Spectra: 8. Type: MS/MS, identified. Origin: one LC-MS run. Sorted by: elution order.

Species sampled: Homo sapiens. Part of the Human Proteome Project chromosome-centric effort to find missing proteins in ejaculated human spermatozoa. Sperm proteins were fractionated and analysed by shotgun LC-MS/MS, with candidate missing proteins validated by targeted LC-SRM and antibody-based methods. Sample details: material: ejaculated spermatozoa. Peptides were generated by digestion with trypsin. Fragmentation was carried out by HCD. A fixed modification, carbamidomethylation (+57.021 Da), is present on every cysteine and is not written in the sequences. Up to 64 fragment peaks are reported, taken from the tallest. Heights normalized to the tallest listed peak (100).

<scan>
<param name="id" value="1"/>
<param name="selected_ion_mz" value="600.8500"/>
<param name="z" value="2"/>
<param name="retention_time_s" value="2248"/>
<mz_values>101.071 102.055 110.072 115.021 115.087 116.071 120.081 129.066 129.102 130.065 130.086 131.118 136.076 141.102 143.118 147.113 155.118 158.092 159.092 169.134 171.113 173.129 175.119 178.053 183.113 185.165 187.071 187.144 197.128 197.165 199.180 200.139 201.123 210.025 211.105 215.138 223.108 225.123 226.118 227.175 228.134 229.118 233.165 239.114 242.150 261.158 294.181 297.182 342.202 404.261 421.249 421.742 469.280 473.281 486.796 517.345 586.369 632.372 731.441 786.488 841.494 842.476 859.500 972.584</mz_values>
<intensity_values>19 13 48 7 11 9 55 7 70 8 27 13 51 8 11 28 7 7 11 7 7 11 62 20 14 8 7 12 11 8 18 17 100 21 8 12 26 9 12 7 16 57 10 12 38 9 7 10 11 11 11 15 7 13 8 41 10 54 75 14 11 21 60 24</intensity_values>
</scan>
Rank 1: N[+0.9840]LLQVDLTKR
Estimated confidence: secure, 99%
Assignments:
Q immonium: 101.071
y1-NH3: 158.092
y1: 175.119
internal LT-CO: 187.144
internal LT-H2O: 197.128
internal LL-CO: 199.180
internal QV-CO: 200.139
a2: 201.123
b2-H2O: 211.105
internal LT: 215.138
internal LL: 227.175
internal QV: 228.134
b2: 229.118
internal LQ: 242.150
b3: 342.202
y3: 404.261
y7-H2O²⁺: 421.249
y7-NH3²⁺: 421.742
y8²⁺: 486.796
y4: 517.345
y5: 632.372
y6: 731.441
y7-H2O: 841.494
y7-NH3: 842.476
y7: 859.500
y8: 972.584

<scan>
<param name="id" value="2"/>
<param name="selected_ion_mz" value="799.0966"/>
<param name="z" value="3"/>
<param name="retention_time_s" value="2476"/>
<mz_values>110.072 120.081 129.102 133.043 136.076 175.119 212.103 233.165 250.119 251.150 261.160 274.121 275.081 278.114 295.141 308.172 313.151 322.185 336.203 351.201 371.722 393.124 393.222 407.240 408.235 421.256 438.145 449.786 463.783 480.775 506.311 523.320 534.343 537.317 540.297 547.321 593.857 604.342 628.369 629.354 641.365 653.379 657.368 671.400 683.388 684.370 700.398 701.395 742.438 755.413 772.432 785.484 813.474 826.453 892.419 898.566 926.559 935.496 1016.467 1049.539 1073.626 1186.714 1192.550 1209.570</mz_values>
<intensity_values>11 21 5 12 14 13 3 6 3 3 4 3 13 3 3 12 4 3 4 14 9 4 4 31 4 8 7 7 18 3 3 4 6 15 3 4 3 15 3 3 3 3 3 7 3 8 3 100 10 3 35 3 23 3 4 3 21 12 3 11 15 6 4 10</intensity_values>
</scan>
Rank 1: IGHIIHAAIFICNYAPGGTLTR
Estimated confidence: secure, 99%
Assignments:
H immonium: 110.072
F immonium: 120.081
C(cam) immonium: 133.043
Y immonium: 136.076
y1: 175.119
internal PGG: 212.103
internal IF-CO: 233.165
internal NY-CO: 250.119
internal HI: 251.150
internal IF: 261.160
internal IC: 274.121
internal CN: 275.081
internal NY: 278.114
b3: 308.172
internal PGGT: 313.151
internal IHA: 322.185
b6²⁺: 336.203
y7²⁺: 351.201
b7²⁺: 371.722
internal IHAA: 393.222
b8²⁺: 407.240
b4: 421.256
internal CNY: 438.145
b9²⁺: 463.783
b5: 534.343
b10²⁺: 537.317
y5: 547.321
b11²⁺: 593.857
y6: 604.342
b6: 671.400
y7-H2O: 683.388
y7-NH3: 684.370
y7: 701.395
b7: 742.438
y8: 772.432
a8: 785.484
b8: 813.474
a9: 898.566
b9: 926.559
y9: 935.496
y10: 1049.539
b10: 1073.626
b11: 1186.714
y11-NH3: 1192.550
y11: 1209.570

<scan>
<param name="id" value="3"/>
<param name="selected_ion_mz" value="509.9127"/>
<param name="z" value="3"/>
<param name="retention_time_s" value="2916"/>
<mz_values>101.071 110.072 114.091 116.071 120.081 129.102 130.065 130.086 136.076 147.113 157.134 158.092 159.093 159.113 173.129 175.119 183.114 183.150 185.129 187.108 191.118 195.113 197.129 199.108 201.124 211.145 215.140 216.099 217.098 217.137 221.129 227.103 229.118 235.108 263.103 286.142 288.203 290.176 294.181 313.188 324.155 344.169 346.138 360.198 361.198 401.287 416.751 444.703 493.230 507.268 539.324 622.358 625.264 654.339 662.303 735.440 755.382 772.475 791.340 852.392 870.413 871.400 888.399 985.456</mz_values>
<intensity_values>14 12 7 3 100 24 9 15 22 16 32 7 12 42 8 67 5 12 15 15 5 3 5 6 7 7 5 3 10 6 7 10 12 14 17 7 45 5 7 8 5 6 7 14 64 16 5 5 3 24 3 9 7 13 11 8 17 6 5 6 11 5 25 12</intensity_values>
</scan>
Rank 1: SVGDLAPPEWDWR
Estimated confidence: secure, 99%
Assignments:
y1-NH3: 158.092
W immonium: 159.093
a2: 159.113
y1: 175.119
b2: 187.108
internal PPE: 324.155
y2-NH3: 344.169
y2: 361.198
y6²⁺: 444.703
y7²⁺: 493.230
internal PPEWD: 625.264
y4: 662.303
y5: 791.340
y6: 888.399
y7: 985.456

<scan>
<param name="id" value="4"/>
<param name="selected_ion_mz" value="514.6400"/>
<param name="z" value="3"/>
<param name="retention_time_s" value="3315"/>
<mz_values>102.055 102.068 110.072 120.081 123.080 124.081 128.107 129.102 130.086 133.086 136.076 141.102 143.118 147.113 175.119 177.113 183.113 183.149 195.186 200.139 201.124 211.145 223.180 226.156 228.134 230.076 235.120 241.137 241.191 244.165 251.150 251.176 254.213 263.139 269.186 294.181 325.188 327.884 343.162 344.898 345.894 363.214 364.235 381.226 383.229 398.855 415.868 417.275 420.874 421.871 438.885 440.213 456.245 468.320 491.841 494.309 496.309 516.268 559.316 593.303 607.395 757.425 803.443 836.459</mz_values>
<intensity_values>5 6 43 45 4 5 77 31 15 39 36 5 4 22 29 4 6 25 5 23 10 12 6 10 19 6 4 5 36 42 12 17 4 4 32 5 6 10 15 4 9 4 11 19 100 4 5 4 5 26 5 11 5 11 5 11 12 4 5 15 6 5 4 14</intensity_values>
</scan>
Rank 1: [+42.0106]-LLNIPINDIIHPK
Estimated confidence: secure, 99%
Assignments:
H immonium: 110.072
a1: 128.107
y1-H2O: 129.102
y1-NH3: 130.086
y1: 147.113
internal IP-CO: 183.149
internal LN-CO: 200.139
internal IP: 211.145
y2-H2O: 226.156
internal LN: 228.134
internal ND: 230.076
internal HP: 235.120
a2: 241.191
y2: 244.165
internal IH: 251.150
b2-H2O: 251.176
b2: 269.186
internal NIP: 325.188
internal IND: 343.162
y3-H2O: 363.214
internal IIH: 364.235
y3: 381.226
b3: 383.229
internal PIND: 440.213
internal INDI: 456.245
a4: 468.320
y4: 494.309
b4: 496.309
y5: 607.395
y7: 836.459

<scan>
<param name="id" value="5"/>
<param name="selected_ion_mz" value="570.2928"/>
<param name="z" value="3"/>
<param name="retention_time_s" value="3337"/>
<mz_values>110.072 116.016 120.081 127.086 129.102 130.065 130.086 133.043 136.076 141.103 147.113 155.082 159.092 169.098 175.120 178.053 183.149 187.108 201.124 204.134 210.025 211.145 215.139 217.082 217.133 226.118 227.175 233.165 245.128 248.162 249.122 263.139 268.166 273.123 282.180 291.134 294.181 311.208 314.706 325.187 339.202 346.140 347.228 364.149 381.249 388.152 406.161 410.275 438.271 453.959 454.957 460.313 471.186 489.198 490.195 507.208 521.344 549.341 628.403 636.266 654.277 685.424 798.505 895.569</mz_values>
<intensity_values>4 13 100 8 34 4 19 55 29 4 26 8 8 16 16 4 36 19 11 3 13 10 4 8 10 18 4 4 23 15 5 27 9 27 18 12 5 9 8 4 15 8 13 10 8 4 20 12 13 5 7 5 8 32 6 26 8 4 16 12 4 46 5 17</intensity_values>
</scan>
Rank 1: [+42.0106]-TFDTFCPLGPALVTK
Estimated confidence: secure, 99%
Assignments:
F immonium: 120.081
internal GP-CO: 127.086
y1-H2O: 129.102
y1-NH3: 130.086
C(cam) immonium: 133.043
internal PA-CO: 141.103
y1: 147.113
internal GP: 155.082
internal PA: 169.098
internal PL-CO: 183.149
internal VT: 201.124
internal PL: 211.145
internal DT: 217.082
internal GPA: 226.118
y2: 248.162
internal TF: 249.122
a2: 263.139
internal PLG: 268.166
b2-H2O: 273.123
internal PAL: 282.180
b2: 291.134
y6²⁺: 314.706
internal LGPA: 339.202
internal FDT-H2O: 346.140
y3: 347.228
internal FDT: 364.149
internal PALV: 381.249
b3-H2O: 388.152
b3: 406.161
y4: 460.313
b4-H2O: 489.198
b4: 507.208
internal PLGPAL: 549.341
y6: 628.403
b5-H2O: 636.266
b5: 654.277
y7: 685.424
y8: 798.505
y9: 895.569

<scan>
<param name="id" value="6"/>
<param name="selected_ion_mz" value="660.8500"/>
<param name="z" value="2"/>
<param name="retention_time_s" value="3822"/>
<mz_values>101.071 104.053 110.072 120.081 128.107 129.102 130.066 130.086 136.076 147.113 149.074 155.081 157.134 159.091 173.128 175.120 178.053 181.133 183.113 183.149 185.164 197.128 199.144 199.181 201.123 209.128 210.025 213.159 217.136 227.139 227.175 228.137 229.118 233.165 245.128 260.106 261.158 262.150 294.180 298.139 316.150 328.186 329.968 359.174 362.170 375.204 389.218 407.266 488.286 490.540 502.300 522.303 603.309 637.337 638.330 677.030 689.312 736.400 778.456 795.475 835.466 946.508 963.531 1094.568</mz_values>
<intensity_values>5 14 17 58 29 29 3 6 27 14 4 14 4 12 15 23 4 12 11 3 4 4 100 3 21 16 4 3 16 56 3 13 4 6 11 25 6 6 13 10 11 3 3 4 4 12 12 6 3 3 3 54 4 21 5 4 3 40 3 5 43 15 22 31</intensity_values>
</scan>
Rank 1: [+42.0106]-ALMQVVDFLSR
Estimated confidence: secure, 99%
Assignments:
Q immonium: 101.071
M immonium: 104.053
F immonium: 120.081
internal LS-CO: 173.128
y1: 175.120
internal LS-H2O: 183.113
a2: 199.144
internal LS: 201.123
b2-H2O: 209.128
b2: 227.139
internal FL-CO: 233.165
y2-NH3: 245.128
internal MQ: 260.106
internal FL: 261.158
y2: 262.150
internal MQV: 359.174
internal VDF: 362.170
y4: 522.303
y5: 637.337
y6: 736.400
y7: 835.466
y8-NH3: 946.508
y8: 963.531
y9: 1094.568

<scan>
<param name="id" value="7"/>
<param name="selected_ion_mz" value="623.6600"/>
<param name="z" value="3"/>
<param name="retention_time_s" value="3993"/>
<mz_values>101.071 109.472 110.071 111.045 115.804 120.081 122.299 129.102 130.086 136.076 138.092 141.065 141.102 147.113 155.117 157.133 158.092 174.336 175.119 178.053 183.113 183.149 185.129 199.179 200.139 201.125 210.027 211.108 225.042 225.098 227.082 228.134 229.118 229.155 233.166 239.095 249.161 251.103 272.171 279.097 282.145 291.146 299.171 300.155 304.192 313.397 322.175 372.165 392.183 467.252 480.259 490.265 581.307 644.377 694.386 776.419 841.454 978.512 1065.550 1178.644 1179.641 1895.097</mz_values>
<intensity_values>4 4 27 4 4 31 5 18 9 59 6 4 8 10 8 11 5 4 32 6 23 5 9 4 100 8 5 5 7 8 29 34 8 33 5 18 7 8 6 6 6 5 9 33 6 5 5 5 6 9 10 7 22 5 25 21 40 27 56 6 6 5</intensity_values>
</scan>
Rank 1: NLALDYISHFLTFSAR at M+1
Estimated confidence: probable, 85%
Alternative assignments: none of these, outside chance, 15%
Assignments:
H immonium: 110.071
F immonium: 120.081
Y immonium: 136.076
internal LA-CO: 157.133
y1-NH3: 158.092
y1: 175.119
internal IS-H2O: 183.113
internal LA: 185.129
a2: 200.139
internal IS: 201.125
b2-NH3: 211.108
internal SH: 225.098
b2: 228.134
internal LD: 229.118
internal DY-CO: 251.103
internal DY: 279.097
b3-NH3: 282.145
b3: 299.171
internal ALD: 300.155
internal SHF: 372.165
internal LDY: 392.183
y4: 480.259
y5: 581.307
y6: 694.386
y7: 841.454
y8: 978.512
y9: 1065.550
y10: 1178.644
y10 M+1: 1179.641

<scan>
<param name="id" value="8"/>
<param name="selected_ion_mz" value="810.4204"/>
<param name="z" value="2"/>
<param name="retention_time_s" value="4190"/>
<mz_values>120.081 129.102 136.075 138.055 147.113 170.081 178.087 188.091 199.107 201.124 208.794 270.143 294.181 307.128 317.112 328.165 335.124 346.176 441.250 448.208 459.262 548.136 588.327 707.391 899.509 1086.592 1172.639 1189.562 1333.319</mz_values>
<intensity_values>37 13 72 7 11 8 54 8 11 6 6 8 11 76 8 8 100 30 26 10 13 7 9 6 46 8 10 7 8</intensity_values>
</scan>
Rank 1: [+42.0106]-YEISSVPTFLFFK
Estimated confidence: secure, 99%
Assignments:
F immonium: 120.081
y1-H2O: 129.102
Y immonium: 136.075
y1: 147.113
a1: 178.087
internal PT: 199.107
internal IS: 201.124
y2: 294.181
a2: 307.128
b2-H2O: 317.112
internal PTF-H2O: 328.165
b2: 335.124
internal PTF: 346.176
y3: 441.250
b3: 448.208
internal PTFL: 459.262
y7: 899.509
y10: 1172.639